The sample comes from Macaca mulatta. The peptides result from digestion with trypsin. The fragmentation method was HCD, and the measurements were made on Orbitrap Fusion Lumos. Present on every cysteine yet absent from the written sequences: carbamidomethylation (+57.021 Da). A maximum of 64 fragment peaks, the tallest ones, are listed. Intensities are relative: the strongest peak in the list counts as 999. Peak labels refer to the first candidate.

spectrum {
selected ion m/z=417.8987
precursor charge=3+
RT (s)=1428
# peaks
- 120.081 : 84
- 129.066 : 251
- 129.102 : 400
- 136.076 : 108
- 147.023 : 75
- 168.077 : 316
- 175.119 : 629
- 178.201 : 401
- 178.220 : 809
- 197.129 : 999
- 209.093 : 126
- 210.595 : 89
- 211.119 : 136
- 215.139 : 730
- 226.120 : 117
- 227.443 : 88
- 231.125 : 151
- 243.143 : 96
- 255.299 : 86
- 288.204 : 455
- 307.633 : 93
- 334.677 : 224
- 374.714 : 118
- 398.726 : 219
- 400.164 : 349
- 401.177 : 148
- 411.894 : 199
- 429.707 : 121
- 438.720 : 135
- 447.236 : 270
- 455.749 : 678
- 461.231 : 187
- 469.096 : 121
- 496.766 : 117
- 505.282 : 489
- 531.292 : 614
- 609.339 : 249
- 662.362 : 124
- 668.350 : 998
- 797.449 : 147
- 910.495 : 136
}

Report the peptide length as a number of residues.
10 residues in total.

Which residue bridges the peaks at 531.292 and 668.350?
The separation is 137.058, consistent with histidine (H) at residue mass 137.059.

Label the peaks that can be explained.
y5 (668.35); a2 (215.14); y7^2+ (455.75); y1 (175.12); y4 (531.29); y8^2+ (505.28); y2 (288.20); y7-NH3^2+ (447.24); y5^2+ (334.68); y6^2+ (398.73); precursor-H2O^3+ (411.89); y7 (910.50); y8-NH3^2+ (496.77)

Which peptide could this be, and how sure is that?
EIVNKHNELR
Estimated confidence: very strong